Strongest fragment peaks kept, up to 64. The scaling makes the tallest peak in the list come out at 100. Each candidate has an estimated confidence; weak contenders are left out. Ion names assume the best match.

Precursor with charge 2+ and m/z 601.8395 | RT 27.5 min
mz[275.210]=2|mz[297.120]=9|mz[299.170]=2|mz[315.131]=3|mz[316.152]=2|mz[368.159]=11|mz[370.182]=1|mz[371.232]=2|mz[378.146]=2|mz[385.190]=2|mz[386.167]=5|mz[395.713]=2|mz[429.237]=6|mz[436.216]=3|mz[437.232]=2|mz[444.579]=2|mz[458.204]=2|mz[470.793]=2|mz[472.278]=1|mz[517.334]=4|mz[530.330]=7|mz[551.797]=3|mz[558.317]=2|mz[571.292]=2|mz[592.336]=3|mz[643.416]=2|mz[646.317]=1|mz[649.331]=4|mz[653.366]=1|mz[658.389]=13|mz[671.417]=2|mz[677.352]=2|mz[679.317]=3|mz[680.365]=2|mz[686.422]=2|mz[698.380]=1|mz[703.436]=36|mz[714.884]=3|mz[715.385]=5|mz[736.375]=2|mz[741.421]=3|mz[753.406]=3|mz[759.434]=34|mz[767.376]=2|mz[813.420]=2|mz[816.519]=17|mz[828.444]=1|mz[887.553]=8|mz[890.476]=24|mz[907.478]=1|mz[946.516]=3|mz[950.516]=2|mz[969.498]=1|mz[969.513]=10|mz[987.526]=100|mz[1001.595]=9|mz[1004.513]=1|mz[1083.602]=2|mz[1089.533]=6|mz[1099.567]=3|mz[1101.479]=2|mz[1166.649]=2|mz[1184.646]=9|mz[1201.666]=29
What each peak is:
y7-NH3(2+): 437.23
PMTQ internal: 458.20
y4: 530.33
y9(2+): 558.32
PMTQI internal: 571.29
y5: 658.39
y6-H2O: 741.42
y6: 759.43
y7: 890.48
y8-H2O: 969.51
y8: 987.53
Candidate: SKPMTQILER
Confidence: confident
PTMs: none
Calculated mass: 1201.6489 Da
Matched intensity: 46%
Cleavages seen: 6 of 9
Protein match: Inositol hexakisphosphate and diphosphoinositol-pentakisphosphate kinase 1 (PPIP5K1, Q6PFW1)
Observed mass: 1201.664 Da
Stretches of unproven order: I7-R10
Probable co-eluting peptide: EANAISVELKK (2+), giving y2 275.21, b3 315.13, b4 386.17, y4 517.33, y6 703.44, y7 816.52, y8 887.55, y9 1001.60

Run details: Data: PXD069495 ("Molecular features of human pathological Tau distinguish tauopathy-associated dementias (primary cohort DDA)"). The biological source of the sample is Homo sapiens. Sample details: material: cerebral cortex; clinical group: chronic traumatic encephalopathy; extract: sarkosyl-insoluble fraction. The protease here was trypsin. The mass spectrometer was timsTOF Pro.